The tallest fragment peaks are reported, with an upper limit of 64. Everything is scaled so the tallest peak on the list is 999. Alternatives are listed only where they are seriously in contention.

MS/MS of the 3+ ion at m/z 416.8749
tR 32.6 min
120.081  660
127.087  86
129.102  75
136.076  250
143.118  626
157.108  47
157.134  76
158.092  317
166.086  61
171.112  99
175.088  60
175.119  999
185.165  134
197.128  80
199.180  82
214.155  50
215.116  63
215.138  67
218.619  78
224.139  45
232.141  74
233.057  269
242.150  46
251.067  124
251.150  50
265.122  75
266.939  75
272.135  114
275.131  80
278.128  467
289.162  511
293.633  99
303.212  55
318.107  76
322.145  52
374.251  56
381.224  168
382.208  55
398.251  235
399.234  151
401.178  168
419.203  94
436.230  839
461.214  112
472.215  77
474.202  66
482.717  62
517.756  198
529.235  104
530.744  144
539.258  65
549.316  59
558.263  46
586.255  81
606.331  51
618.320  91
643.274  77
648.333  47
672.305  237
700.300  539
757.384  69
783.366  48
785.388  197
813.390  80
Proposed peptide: REDAGGGGLFGGR
Certainty: 0.99
Elemental formula: C51H81N19O18
Error: +1.7 ppm
Matched intensity: 63%
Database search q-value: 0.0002
Source protein: RCR-type E3 ubiquitin transferase (PTSG_11546, F2TVK2)
Location: 3157-3169
Stretches of unproven order: R1-D3
Ions assigned: Imm-F (120.081), int. GL-CO (143.118), y1-H2O (157.108), y1-NH3 (158.092), int. GL (171.112), y1 (175.119), y2-NH3 (215.116), y4(2+) (218.619), y2 (232.141), b5(2+) (265.122), y3-NH3 (272.135), y3 (289.162), b6(2+) (293.633), b7(2+) (322.145), b3 (401.178), y4-NH3 (419.203), y4 (436.230), b4 (472.215), b5 (529.235), y5 (549.316), a6 (558.263), b6 (586.255), y6 (606.331), b7 (643.274), a8 (672.305), b8 (700.300), a9 (785.388), b9 (813.390)

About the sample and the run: Enzyme: trypsin.